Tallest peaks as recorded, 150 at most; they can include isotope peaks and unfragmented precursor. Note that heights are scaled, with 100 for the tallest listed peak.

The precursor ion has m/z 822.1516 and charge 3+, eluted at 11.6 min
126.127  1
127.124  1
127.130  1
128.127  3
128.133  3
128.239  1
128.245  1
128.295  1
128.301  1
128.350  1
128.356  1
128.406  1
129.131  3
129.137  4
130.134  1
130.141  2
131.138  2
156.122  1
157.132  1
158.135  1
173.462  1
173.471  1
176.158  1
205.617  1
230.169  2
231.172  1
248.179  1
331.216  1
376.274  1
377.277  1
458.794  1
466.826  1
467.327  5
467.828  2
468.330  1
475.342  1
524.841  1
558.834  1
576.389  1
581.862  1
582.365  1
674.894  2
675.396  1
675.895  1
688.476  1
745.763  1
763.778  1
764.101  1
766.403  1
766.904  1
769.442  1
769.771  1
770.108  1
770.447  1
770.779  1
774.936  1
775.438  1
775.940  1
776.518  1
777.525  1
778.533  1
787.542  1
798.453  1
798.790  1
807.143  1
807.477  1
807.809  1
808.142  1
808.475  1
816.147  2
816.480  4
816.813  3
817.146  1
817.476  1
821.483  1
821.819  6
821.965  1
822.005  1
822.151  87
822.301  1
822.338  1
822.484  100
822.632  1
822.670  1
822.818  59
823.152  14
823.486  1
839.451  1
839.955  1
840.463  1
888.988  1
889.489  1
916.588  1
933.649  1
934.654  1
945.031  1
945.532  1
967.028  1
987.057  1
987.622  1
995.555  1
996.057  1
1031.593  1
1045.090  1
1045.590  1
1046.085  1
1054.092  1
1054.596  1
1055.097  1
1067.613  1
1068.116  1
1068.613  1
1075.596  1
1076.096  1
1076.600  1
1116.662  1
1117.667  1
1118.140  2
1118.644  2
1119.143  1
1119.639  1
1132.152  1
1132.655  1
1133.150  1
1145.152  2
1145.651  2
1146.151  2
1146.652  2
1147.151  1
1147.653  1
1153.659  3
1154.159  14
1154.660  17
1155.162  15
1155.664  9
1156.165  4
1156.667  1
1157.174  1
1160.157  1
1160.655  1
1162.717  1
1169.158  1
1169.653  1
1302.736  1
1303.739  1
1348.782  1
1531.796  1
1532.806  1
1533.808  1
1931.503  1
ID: [TMT6plex]-TK[TMT6plex]VEAEGENDK[TMT6plex]TVK[TMT6plex]
Reliability: 99%
Calculated monoisotopic mass: 2463.4356 Da
Precursor mass error: -1.1 ppm
Share of listed intensity explained: 75%
From protein: Heat shock protein hsp90-like protein (CTHT_0068330, G0SH15)
Taxon: Chaetomium thermophilum
Observed mass: 2463.433 Da
Residues whose order the peaks leave open: G7-E8
Explained peaks: 822.484 prec+++ M+1, 822.151 prec+++, 822.818 prec+++ M+2, 823.152 prec+++ M+3, 467.327 y(4)++, 816.480 prec-NH3+++, 129.137 tag reporter, 129.131 tag reporter, 816.813 prec-NH3+++ M+1, 128.133 tag reporter, 128.127 tag reporter, 230.169 tag ion, 467.828 y(4)++ M+1, 816.147 prec-H2O+++, 131.138 tag reporter, 130.141 tag reporter, 674.894 y(8)++, 1531.796 b(10), 817.146 prec-NH3+++ M+2, 581.862 y(6)++, 1532.806 b(10) M+1, 376.274 y(1), 916.588 b(4), 1045.090 b(13)++, 576.389 y(3), 675.396 y(8)++ M+1, 1116.662 b(6), 945.031 b(11)++, 127.124 tag reporter, 945.532 b(11)++ M+1, 582.365 y(6)++ M+1, 1117.667 b(6) M+1, 996.057 b(12)++ M+1, 775.438 y(10)++ M+1, 995.555 b(12)++, 774.936 y(10)++, 1302.736 b(8), 475.342 y(2), 839.451 y(11)++, 688.476 b(2), 933.649 y(4), 1046.085 b(13)++ M+2, 1068.116 y(13)++ M+1, 558.834 b(6)++, 817.476 prec-NH3+++ M+3, 468.330 y(4)++ M+2, 1045.590 b(13)++ M+1, 127.130 tag reporter, 888.988 y(12)++, 766.904 b(10)++ M+1, 524.841 y(5)++, 675.895 y(8)++ M+2, 1533.808 b(10) M+2, 787.542 b(3), 839.955 y(11)++ M+1, 231.172 tag ion M+1, 889.489 y(12)++ M+1, 126.127 tag reporter, 1162.717 y(6), 331.216 b(1), 934.654 y(4) M+1, 1348.782 y(8), 1067.613 y(13)++, 766.403 b(10)++, 130.134 tag reporter, 775.940 y(10)++ M+2, 987.622 b(5), 458.794 b(4)++, 377.277 y(1) M+1, 1068.613 y(13)++ M+2, 840.463 y(11)++ M+2, 1303.739 b(8) M+1

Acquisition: Sample origin: Thermochaetoides thermophila. Recorded for this sample: strain: CGMCC 3.17990; material: mycelium; medium: CCM medium; time: 3 days growth; temperature: 30, 50 and 55 °C mixed in one TMT set; fraction: 14. Digest: trypsin. For these measurements the instrument was Q Exactive Plus and fragmentation was done by HCD.